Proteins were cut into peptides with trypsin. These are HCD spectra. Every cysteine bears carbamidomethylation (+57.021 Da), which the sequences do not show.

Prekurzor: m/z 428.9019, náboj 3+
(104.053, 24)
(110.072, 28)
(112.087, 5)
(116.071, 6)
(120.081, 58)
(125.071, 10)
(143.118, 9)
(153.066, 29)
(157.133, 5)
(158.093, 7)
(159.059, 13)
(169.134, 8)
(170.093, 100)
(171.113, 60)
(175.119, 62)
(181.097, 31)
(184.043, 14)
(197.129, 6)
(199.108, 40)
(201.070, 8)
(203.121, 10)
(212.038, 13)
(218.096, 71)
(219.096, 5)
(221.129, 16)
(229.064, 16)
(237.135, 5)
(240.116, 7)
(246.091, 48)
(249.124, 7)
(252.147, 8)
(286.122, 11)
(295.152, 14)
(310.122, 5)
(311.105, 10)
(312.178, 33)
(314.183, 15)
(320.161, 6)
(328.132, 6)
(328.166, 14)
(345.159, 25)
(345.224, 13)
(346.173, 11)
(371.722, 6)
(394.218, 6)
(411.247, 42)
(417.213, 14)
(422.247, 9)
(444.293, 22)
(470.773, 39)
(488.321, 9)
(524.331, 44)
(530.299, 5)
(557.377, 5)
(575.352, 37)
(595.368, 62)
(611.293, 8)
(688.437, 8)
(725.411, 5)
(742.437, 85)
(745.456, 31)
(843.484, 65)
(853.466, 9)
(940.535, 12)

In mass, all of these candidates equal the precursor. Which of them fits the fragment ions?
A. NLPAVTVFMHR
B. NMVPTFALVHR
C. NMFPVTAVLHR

Option B.

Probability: 99%
Peak labels: 175.119 (y1 +R), 312.178 (y2 +H), 411.247 (y3 +V), 524.331 (y4 +L), 595.368 (y5 +A), 742.437 (y6 +F), 371.722 (y6²⁺), 843.484 (y7 +T), 422.247 (y7²⁺), 940.535 (y8 +P), 470.773 (y8²⁺), 314.183 (y8³⁺), 246.091 (b2 +NM), 345.159 (b3 +V), 158.093 (y1-NH3), 295.152 (y2-NH3), 394.218 (y3-NH3), 725.411 (y6-NH3), 229.064 (b2-NH3), 328.132 (b3-NH3), 218.096 (a2), 169.134 (internal VP-CO), 171.113 (internal PT-CO), 181.097 (internal PT-H2O), 197.129 (internal VP), 199.108 (internal PT), 221.129 (internal TF-CO), 237.135 (internal VH), 249.124 (internal TF), 320.161 (internal TFA), 328.166 (internal PTF-H2O), 346.173 (internal PTF), 417.213 (internal PTFA), 530.299 (internal PTFAL), 104.053 (imm. M), 110.072 (imm. H), 112.087 (imm. R-NH3), 120.081 (imm. F)